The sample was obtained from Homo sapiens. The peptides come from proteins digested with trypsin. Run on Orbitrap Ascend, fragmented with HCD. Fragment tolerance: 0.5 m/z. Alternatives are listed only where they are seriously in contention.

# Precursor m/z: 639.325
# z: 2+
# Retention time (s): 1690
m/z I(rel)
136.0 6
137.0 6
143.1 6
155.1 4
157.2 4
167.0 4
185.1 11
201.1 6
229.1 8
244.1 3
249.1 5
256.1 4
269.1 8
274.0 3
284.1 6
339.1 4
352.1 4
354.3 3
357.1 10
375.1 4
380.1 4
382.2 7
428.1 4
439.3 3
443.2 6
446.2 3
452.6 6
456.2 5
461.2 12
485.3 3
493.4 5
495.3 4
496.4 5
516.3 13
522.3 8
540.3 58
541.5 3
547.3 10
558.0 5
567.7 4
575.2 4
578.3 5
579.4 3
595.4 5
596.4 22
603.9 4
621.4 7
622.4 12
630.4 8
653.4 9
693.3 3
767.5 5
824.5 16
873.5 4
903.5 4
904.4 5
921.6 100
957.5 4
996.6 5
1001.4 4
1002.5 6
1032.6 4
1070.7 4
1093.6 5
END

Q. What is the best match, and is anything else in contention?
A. LDQPGNLPGSNR(+10)
Conf.: 99%

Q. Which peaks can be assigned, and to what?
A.
| m/z | ion |
|---|---|
| 167.0 | y1-H2O |
| 185.1 | y1 |
| 201.1 | a2 |
| 229.1 | b2 |
| 357.1 | b3 |
| 443.2 | y4 |
| 461.2 | y9++ |
| 493.4 | b5-H2O |
| 516.3 | y10-H2O++ |
| 522.3 | y5-H2O |
| 540.3 | y5 |
| 541.5 | y5 isotope |
| 630.4 | parent-H2O++ |
| 653.4 | y6 |
| 767.5 | y7 |
| 824.5 | y8 |
| 903.5 | y9-H2O |
| 904.4 | y9-NH3 |
| 921.6 | y9 |
| 1032.6 | y10-NH3 |
| 1093.6 | b11 |

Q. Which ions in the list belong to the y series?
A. y1, y4, y5, y6, y7, y8 and y9.